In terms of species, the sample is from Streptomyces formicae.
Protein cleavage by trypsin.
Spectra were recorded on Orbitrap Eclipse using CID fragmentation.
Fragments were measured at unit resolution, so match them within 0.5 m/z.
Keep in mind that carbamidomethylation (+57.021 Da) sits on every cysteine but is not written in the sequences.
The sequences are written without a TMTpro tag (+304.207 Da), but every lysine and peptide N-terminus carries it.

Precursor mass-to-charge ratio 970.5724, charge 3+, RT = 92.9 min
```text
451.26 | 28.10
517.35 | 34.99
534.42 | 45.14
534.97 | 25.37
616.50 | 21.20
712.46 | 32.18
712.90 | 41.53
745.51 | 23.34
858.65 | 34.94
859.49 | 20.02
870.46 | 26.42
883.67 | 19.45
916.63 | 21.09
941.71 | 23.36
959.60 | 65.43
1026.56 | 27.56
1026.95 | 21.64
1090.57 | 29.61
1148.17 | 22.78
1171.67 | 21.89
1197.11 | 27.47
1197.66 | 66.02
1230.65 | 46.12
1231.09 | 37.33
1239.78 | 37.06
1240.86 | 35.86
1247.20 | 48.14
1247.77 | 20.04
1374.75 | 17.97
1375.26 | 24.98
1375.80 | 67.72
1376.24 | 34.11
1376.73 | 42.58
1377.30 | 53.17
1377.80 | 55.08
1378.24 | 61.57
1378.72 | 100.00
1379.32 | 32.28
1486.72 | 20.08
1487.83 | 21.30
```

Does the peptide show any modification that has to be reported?
No, nothing to report.

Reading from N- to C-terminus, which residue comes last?
Residue: lysine (K).

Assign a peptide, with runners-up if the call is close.
LVVELTPDEADALGDALKK, almost certain

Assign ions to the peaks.
451.26  y1
517.35  b2
534.42  y4 2+
616.50  b3
712.46  y8 2+
745.51  b4
858.65  b5
859.49  b5 isotope
870.46  y11 2+
883.67  y2
959.60  b6
1026.56  y14 2+
1171.67  b8
1197.66  y17 2+
1230.65  b18 2+
1239.78  y6
1240.86  y6 isotope
1247.20  y18 2+
1486.72  b11
1487.83  b11 isotope

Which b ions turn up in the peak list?
b2, b3, b4, b5, b6, b8, b11 and b18.

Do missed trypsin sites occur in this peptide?
Cleavage did not occur after K18; the total is 1.

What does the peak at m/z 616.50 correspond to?
At m/z 616.50: b3, corresponding to the first 3 residues (LVV), charge 1+.

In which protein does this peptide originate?
DUF3117 domain-containing protein (J4032_06065, A0ABY3WHQ3), residues 34 to 52.